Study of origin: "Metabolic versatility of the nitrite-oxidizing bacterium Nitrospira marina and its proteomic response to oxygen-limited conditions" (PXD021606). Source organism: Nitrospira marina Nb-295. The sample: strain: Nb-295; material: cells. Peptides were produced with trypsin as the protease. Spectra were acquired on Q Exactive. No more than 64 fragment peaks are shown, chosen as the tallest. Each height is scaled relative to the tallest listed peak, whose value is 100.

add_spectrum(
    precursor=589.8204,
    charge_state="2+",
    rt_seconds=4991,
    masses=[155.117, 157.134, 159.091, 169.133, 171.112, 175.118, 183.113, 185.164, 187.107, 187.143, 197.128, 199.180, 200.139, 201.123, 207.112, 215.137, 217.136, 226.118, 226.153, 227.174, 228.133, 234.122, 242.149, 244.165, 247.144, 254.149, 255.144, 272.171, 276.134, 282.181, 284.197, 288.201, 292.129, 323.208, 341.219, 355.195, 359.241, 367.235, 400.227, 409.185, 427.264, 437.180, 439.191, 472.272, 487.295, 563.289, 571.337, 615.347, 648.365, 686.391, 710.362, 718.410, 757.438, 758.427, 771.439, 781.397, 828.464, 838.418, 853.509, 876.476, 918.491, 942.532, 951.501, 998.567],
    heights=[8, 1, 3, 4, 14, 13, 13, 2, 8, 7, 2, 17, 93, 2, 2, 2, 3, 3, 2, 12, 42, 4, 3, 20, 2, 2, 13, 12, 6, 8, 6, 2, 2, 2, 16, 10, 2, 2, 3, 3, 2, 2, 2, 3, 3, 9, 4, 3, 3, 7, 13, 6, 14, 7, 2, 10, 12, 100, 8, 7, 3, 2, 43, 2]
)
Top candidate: NLIGAFYQPR (confident)
Mods: none; Chemical formula: C55H83N15O14; Calculated mass: 1177.6244 Da; Error: +1.6 ppm; Share of listed intensity explained: 68%; Bond coverage: 8 of 9; Protein match: 3-dehydroquinate synthase (aroB, A0A0K2G9M9); Neutral mass: 1177.626 Da
Annotated peaks:
* 171.112 = int(IG)
* 175.118 = y1
* 199.180 = int(LI-CO)
* 200.139 = a2
* 226.118 = int(QP)
* 227.174 = int(LI)
* 228.133 = b2
* 242.149 = int(IGA)
* 255.144 = y2-NH3
* 272.171 = y2
* 276.134 = int(GAF)
* 284.197 = int(LIG)
* 292.129 = int(YQ)
* 323.208 = b3-H2O
* 341.219 = b3
* 400.227 = y3
* 563.289 = y4
* 710.362 = y5
* 781.397 = y6
* 838.418 = y7
* 951.501 = y8